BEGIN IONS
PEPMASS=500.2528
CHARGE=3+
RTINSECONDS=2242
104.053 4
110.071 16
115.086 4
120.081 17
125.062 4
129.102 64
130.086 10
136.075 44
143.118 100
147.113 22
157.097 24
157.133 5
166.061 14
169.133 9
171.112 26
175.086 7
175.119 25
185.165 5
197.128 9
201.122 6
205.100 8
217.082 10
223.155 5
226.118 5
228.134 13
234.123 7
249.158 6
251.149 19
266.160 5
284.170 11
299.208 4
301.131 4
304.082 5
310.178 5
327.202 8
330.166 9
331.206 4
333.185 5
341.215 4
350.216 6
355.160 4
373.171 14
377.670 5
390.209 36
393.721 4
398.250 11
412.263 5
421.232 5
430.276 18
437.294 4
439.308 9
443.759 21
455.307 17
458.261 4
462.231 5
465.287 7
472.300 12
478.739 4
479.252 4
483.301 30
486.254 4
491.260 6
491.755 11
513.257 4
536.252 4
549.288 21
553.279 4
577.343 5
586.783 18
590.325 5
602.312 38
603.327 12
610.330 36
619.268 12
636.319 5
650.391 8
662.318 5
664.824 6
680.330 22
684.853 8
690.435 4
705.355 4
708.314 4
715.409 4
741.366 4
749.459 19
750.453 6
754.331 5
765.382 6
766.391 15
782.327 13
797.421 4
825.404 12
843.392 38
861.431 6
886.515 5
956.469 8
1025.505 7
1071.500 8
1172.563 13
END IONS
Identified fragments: 147.11 -> y1+, 284.17 -> y2+, 421.23 -> y3+, 549.29 -> y5+, 680.33 -> y6+, 843.39 -> y7+, 956.47 -> y8+, 478.74 -> y8++, 1071.50 -> y9+, 536.25 -> y9++, 1172.56 -> y10+, 586.78 -> y10++, 636.32 -> y11++, 664.82 -> y12++, 171.11 -> b2+, 228.13 -> b3+, 327.20 -> b4+, 129.10 -> y1-H2O+, 130.09 -> y1-NH3+, 266.16 -> y2-H2O+, 143.12 -> a2+, 299.21 -> a4+, 330.17 -> int TDI, 373.17 -> int GVTD, 104.05 -> imm. M, 110.07 -> imm. H, 136.08 -> imm. Y
Rank 1: GLGVTDIYMGAHHK
Conf.: secure
Other possibilities: none
PTMs: none
Share of listed intensity explained: 42%
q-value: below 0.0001
Observed mass: 1497.737 Da
Order not fixed by the main ion series: G1-L2, G10-A11

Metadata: Sample origin: Maribacter sp. MAR_2009_72. Conditions of this sample: strain: MAR_2009_72 (DSM 29384); material: cells; medium: HaHa_100V with 0.3 g/L casamino acids; treatment: galactose; dose: 2 g/L; time: harvest at OD600 0.25. For digestion, trypsin was used. Setup: Q Exactive HF, HCD.